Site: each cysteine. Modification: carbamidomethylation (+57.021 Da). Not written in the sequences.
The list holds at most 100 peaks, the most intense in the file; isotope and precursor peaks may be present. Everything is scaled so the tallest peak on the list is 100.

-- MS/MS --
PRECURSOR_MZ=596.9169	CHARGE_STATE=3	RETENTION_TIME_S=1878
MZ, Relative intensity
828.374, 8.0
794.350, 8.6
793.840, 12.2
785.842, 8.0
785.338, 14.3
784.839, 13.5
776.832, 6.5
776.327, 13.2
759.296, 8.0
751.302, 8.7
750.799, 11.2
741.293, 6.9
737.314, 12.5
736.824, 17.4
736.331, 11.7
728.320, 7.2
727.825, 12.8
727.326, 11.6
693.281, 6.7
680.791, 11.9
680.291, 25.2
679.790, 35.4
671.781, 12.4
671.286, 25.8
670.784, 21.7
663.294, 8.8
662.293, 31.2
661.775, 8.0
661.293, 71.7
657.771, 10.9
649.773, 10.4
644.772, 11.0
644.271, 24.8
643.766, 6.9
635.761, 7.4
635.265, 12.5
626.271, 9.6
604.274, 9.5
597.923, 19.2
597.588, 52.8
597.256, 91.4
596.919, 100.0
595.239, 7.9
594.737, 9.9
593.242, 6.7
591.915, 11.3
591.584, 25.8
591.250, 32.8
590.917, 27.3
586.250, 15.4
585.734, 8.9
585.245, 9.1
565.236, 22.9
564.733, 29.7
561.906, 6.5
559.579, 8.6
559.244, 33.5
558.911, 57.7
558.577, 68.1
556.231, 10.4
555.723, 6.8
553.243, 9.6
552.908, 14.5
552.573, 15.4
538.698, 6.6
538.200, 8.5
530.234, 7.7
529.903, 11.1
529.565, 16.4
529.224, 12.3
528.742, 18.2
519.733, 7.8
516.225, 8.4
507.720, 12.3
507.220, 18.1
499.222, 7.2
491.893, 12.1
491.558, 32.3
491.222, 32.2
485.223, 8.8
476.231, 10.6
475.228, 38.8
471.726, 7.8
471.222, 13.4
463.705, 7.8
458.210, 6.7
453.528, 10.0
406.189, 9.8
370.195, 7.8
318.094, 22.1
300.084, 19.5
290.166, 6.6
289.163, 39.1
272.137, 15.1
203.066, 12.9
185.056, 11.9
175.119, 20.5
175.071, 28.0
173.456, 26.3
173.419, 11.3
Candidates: no confident match
Observed mass: 1787.729 Da

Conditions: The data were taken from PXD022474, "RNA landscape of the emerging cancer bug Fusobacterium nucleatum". Taxon: Fusobacterium nucleatum subsp. nucleatum ATCC 23726. Sample details: strain: ATCC 23726. Digestion enzyme: trypsin. Fragmentation was carried out by HCD, with Orbitrap Fusion as the instrument.